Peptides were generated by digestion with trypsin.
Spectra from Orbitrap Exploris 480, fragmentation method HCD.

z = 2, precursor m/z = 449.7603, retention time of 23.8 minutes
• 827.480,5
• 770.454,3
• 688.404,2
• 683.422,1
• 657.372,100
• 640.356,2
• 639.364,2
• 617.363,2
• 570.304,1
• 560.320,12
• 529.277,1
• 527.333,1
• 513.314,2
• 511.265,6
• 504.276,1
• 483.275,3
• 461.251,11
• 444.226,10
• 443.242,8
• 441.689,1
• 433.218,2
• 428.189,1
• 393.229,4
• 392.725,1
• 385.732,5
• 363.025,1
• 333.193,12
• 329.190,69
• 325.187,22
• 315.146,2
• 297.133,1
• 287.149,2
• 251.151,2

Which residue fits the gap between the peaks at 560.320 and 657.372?
The interval measures 97.052 and matches proline (P), residue mass 97.053.

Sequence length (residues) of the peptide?
The peptide is 8 residues long.

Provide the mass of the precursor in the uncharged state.
897.506 Da, the result of (m/z minus 1.00728) times 2.

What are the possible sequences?
AGLPVQWK (confidence 0.99)

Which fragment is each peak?
333.193: y(2), 461.251: y(3), 560.320: y(4), 657.372: y(5), 329.190: y(5)++, 770.454: y(6), 385.732: y(6)++, 827.480: y(7), 443.242: y(3)-H2O, 444.226: y(3)-NH3, 287.149: internal-QW-CO, 315.146: internal-QW, 325.187: internal-PVQ, 511.265: internal-PVQW

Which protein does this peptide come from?
Polyketide synthase type I (MXAN_4529, Q1D3S6), residues 877 to 884.

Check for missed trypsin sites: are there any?
The peptide contains none.

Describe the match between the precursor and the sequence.
Calculated m/z: 449.7609; error: -1.3 ppm.